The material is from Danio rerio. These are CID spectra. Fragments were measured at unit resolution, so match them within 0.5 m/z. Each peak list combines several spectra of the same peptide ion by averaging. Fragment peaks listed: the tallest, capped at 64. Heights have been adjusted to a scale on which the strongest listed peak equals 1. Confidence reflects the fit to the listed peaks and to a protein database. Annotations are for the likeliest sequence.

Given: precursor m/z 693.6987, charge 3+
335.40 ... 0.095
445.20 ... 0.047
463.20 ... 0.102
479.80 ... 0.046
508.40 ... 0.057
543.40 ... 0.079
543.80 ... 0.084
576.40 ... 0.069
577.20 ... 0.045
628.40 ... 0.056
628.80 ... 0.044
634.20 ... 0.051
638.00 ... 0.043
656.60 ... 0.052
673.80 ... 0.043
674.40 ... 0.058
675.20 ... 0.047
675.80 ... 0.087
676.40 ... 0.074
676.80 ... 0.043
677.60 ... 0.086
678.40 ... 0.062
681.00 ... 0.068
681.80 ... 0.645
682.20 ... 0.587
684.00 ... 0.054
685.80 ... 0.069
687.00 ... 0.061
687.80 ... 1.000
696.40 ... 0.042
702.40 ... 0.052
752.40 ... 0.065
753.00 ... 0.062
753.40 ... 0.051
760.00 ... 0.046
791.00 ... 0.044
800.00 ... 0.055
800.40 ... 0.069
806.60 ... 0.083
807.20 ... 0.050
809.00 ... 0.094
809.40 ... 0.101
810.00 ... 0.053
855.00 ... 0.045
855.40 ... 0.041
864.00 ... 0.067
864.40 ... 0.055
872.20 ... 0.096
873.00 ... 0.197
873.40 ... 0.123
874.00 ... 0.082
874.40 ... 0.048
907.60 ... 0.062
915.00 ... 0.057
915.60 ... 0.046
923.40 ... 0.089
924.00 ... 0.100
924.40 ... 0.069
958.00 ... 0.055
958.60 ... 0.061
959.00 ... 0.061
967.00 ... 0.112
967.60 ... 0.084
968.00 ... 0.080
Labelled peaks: y3 +TSK 335.40, y4 +Q 463.20, y5 +L 576.40, y6 +T 677.60, y7 +E 806.60, y8 +T 907.60, b8 915.60, b15 2+ 809.40, b16 2+ +Q 873.40, b18 2+ +TS 967.00, y17-H2O 2+ or b17 2+ 923.40
Top candidate: SETLKQEVVASTETLQTSK (0.99)
Modified residues: none
Elemental formula: C87H151N23O35
Calculated monoisotopic mass: 2078.0743 Da